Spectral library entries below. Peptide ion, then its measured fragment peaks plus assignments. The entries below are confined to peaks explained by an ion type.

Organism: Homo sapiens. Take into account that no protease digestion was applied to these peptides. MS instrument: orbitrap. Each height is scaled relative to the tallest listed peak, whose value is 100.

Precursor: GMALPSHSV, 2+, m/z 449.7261
161.075 85 a2+
189.070 100 b2+
260.107 55 b3+
304.141 21 internal PSH-H2O
322.152 18 internal PSH
324.168 22 y3-H2O+
342.178 42 y3+
409.184 30 internal PSHS
411.200 10 y4-H2O+
429.210 19 y4+
508.252 27 y5-H2O+
526.263 97 y5+
639.348 14 y6+
710.387 9 y7+
Assignment confidence: 0.99

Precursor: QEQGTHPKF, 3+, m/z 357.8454
120.081 100 imm. F
240.098 27 b2-H2O+
241.083 19 b2-NH3+
258.109 5 b2+
264.651 16 y4++
278.125 5 internal GTH-H2O
294.182 32 y2+
296.136 12 internal GTH
315.178 6 y5++
343.685 10 y6++
368.157 7 b3-H2O+
391.235 56 y3+
425.179 7 b4-H2O+
510.283 12 y4-H2O+
663.286 14 b6-H2O+
686.364 6 y6+
797.398 20 y7-NH3+
906.441 7 b8+
Assignment confidence: 0.99